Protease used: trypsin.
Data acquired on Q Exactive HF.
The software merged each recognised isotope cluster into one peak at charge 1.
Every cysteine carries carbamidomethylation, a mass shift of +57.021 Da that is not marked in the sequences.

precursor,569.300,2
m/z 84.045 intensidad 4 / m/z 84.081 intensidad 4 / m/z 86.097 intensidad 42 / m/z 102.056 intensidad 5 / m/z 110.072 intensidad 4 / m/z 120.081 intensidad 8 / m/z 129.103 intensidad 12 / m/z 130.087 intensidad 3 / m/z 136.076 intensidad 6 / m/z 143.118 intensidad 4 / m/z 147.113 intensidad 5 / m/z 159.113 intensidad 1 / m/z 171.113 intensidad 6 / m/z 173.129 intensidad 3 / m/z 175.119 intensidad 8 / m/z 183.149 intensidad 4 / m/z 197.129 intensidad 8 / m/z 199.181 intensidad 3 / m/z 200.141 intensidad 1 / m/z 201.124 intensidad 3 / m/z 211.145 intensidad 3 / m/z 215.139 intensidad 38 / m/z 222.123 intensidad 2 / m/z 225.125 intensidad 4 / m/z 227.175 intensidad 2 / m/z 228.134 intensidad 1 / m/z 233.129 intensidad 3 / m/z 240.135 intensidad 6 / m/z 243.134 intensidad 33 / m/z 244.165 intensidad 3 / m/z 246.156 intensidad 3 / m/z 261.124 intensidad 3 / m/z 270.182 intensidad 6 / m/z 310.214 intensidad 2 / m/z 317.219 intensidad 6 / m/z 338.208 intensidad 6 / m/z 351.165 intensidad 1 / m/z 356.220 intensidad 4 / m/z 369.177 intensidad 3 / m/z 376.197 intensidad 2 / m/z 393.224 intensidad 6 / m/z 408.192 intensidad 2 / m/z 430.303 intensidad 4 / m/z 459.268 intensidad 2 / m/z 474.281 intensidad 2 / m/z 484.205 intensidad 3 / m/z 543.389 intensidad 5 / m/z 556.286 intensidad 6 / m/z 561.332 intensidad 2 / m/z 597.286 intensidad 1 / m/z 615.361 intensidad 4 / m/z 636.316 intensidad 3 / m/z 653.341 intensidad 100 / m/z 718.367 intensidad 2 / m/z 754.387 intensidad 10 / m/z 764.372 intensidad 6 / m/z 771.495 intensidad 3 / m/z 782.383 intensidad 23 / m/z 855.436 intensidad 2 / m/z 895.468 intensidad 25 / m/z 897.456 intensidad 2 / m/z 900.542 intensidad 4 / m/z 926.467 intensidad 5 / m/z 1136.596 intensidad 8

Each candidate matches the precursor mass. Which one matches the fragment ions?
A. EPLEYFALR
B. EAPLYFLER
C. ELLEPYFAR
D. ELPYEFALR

C (ELLEPYFAR). The number of matched b and y ions is 1 for A, 1 for B, 9 for C and 3 for D.

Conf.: 99%
Identified fragments:
| m/z | ion |
|---|---|
| 84.045 | E-H2O immonium |
| 86.097 | L/I immonium |
| 102.056 | a1 |
| 120.081 | F immonium |
| 136.076 | Y immonium |
| 175.119 | y1 |
| 199.181 | LL-CO internal |
| 215.139 | a2 |
| 225.125 | b2-H2O |
| 227.175 | LL internal |
| 233.129 | PY-CO internal |
| 243.134 | b2 |
| 246.156 | y2 |
| 261.124 | PY internal |
| 338.208 | b3-H2O |
| 356.220 | b3 |
| 376.197 | y3-NH3 |
| 393.224 | y3 |
| 408.192 | PYF internal |
| 556.286 | y4 |
| 636.316 | y5-NH3 |
| 653.341 | y5 |
| 764.372 | y6-H2O |
| 782.383 | y6 |
| 895.468 | y7 |